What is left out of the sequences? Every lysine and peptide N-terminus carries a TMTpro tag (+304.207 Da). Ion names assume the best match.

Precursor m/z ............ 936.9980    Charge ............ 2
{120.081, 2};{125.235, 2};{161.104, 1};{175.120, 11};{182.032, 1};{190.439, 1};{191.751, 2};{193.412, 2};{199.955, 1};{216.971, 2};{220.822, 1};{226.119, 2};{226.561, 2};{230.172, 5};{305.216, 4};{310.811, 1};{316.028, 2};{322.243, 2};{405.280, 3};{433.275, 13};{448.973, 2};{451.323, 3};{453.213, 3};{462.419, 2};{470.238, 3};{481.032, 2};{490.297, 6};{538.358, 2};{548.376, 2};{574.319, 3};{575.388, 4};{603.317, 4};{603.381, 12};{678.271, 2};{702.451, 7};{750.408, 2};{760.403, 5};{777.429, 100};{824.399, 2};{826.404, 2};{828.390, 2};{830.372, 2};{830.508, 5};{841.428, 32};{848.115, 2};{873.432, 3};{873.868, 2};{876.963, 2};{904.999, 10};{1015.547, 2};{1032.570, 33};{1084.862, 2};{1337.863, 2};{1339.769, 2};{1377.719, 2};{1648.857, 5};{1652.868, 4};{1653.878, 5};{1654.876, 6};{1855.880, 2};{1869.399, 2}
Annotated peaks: 175.120 -> y1; 841.428 -> y7; 433.275 -> b1; 490.297 -> b2; 603.381 -> b3; 702.451 -> b4; 830.508 -> b5; 1032.570 -> b7; 1339.769 -> b10; 470.238 -> y4-CH4SO; 777.429 -> y7-CH4SO; 824.399 -> y7-NH3; 1015.547 -> b7-NH3; 405.280 -> a1; 575.388 -> a3; 904.999 -> precursor-CH4SO++; 305.216 -> whole tag
Best candidate: QGIVQSDPPIPM(ox)DR
Confidence in the match: 0.99
Modifications: oxidation on M12; Elemental formula: C74[13C]7H134N20[15N]2O26S; Precursor mass error: +4.2 ppm; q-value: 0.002; Protein: ADP-ribosylation factor-binding protein GGA3 (Gga3, Q8BMI3); Measured neutral mass: 1871.981 Da

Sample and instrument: The sample material stems from Mus musculus. Experimental condition: run type: fraction series; material: hippocampus; fraction: 34. The enzyme used for digestion was trypsin. Tandem mass spectra were obtained on Orbitrap Exploris 480 by means of HCD fragmentation.